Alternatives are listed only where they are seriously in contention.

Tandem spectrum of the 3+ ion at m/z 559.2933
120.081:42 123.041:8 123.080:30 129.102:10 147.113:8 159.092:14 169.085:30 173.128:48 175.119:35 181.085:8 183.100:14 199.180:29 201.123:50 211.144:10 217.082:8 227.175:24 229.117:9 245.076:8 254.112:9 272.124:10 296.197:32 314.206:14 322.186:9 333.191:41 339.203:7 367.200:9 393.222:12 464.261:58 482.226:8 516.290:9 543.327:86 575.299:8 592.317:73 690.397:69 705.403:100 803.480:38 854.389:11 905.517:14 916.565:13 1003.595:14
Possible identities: {"EAALDEAATVLQAAFR": "very high"}
Monoisotopic mass: 1674.8577 Da
Precursor error: +0.2 ppm
Share of listed intensity explained: 38%
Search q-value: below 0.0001
Observed mass: 1674.858 Da
Residues the ladder does not order: E1-A3, L4-A8, T9-V10
Assignments:
m/z 120.081: immonium F
m/z 175.119: y_1
m/z 254.112: b_3-H2O
m/z 272.124: b_3
m/z 322.186: y_2
m/z 367.200: b_4-H2O
m/z 393.222: y_3
m/z 464.261: y_4
m/z 482.226: b_5-H2O
m/z 592.317: y_5
m/z 705.403: y_6
m/z 854.389: b_9-H2O
m/z 905.517: y_8
Further peaks fit a co-eluting peptide: LSIIFPLWK, 2+, precursor 558.84. Ions: y_1 147.113, b_2 201.123, b_3 314.206, y_2 333.191, y_4 543.327, y_5 690.397, y_6 803.480, y_7 916.565, y_8 1003.595

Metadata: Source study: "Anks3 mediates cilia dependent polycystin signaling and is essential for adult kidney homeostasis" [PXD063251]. The sample under study is from Mus musculus. Conditions of this sample: strain: Pkd1 flox/flox; Pax8rtTA; TetOCre; material: primary kidney cell culture; extract: anti-Anks3 immunoprecipitate, 75 kDa gel band. Protein digestion was performed with trypsin. Data were collected on Q Exactive Plus.